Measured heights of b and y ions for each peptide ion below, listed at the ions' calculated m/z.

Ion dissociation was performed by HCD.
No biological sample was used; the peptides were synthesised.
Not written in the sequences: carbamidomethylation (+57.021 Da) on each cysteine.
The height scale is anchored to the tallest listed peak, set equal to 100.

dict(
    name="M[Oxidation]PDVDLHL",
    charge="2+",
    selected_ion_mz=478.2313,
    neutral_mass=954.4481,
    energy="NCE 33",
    mz=[132.102, 245.095, 269.161, 360.122, 382.245, 404.714, 412.684, 459.191, 497.272, 574.218, 596.340, 687.302, 711.367, 808.420],
    int=[14, 15, 100, 5, 47, 33, 7, 5, 30, 19, 20, 15, 34, 34],
    ann=["y1", "b2", "y2", "b3", "y3", "y7++", "b7++", "b4", "y4", "b5", "y5", "b6", "y6", "y7"]
)

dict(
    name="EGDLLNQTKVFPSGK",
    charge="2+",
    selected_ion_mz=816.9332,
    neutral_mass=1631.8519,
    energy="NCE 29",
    mz=[147.113, 204.134, 291.166, 302.098, 388.219, 415.182, 528.266, 535.287, 553.304, 609.846, 634.356, 642.309, 666.388, 715.370, 723.901, 752.412, 762.451, 770.368, 863.499, 871.416, 991.557, 999.511, 1098.579, 1105.600, 1218.684, 1245.647, 1342.700],
    int=[8, 16, 14, 35, 100, 20, 9, 44, 11, 10, 14, 3, 17, 2, 5, 5, 12, 4, 20, 4, 12, 3, 14, 41, 14, 19, 1],
    ann=["y1", "y2", "y3", "b3", "y4", "b4", "b5", "y5", "y10++", "y11++", "y6", "b6", "y12++", "b13++", "y13++", "y14++", "y7", "b7", "y8", "b8", "y9", "b9", "b10", "y10", "y11", "b11", "b12"]
)

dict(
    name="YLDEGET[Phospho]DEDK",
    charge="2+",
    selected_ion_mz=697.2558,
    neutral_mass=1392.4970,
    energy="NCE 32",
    mz=[147.113, 262.140, 277.155, 391.182, 392.182, 506.209, 873.287, 1002.330, 1117.357, 1230.441],
    int=[28, 24, 52, 21, 46, 40, 68, 34, 100, 17],
    ann=["y1", "y2", "b2", "y3", "b3", "y4", "y7", "y8", "y9", "y10"]
)

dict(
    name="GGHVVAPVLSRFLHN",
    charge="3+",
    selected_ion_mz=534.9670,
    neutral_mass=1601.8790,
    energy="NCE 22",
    mz=[252.109, 351.178, 541.809, 626.862, 676.396],
    int=[50, 50, 25, 100, 50],
    ann=["b3", "b4", "y9++", "y11++", "y12++"]
)

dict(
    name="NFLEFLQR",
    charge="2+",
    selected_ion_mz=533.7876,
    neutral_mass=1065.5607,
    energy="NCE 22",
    mz=[175.119, 262.119, 303.178, 375.203, 403.232, 416.262, 476.766, 504.245, 563.330, 651.314, 692.373, 764.398, 805.457, 952.525],
    int=[5, 52, 8, 31, 4, 9, 9, 8, 29, 3, 65, 2, 100, 1],
    ann=["y1", "b2", "y2", "b3", "y6++", "y3", "y7++", "b4", "y4", "b5", "y5", "b6", "y6", "y7"]
)

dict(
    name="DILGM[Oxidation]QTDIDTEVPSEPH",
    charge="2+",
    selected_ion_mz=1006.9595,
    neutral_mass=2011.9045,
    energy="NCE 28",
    mz=[156.077, 229.118, 253.130, 342.202, 382.172, 399.224, 469.204, 546.259, 566.257, 665.325, 674.318, 775.365, 794.368, 890.392, 892.904, 895.416, 1003.477, 1010.443, 1118.503, 1123.527, 1219.551, 1238.554, 1339.601, 1348.594, 1447.662, 1467.660, 1671.717],
    int=[6, 8, 37, 3, 2, 5, 3, 5, 100, 12, 4, 5, 2, 6, 2, 6, 6, 12, 2, 5, 3, 8, 9, 2, 2, 3, 2],
    ann=["y1", "b2", "y2", "b3", "y3", "b4", "y4", "b5", "y5", "y6", "b6", "b7", "y7", "b8", "y16++", "y8", "b9", "y9", "b10", "y10", "b11", "y11", "y12", "b12", "b13", "y13", "y15"]
)

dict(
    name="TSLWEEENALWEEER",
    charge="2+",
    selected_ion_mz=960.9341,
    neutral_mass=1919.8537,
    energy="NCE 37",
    mz=[175.119, 189.087, 302.171, 304.162, 433.204, 488.250, 562.247, 617.293, 746.336, 748.326, 861.410, 932.447, 1046.490, 1060.458, 1175.533, 1304.575, 1433.618, 1619.697, 1732.781],
    int=[53, 28, 13, 63, 42, 17, 51, 16, 2, 90, 57, 47, 73, 3, 69, 87, 100, 39, 2],
    ann=["y1", "b2", "b3", "y2", "y3", "b4", "y4", "b5", "b6", "y5", "y6", "y7", "y8", "b9", "y9", "y10", "y11", "y12", "y13"]
)

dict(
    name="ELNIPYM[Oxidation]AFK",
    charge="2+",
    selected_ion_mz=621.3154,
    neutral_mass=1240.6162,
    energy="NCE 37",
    mz=[147.113, 243.134, 294.181, 357.177, 365.218, 386.689, 512.254, 675.317, 772.370, 885.454, 999.497],
    int=[100, 24, 19, 23, 13, 5, 15, 7, 55, 2, 2],
    ann=["y1", "b2", "y2", "b3", "y3", "y6++", "y4", "y5", "y6", "y7", "y8"]
)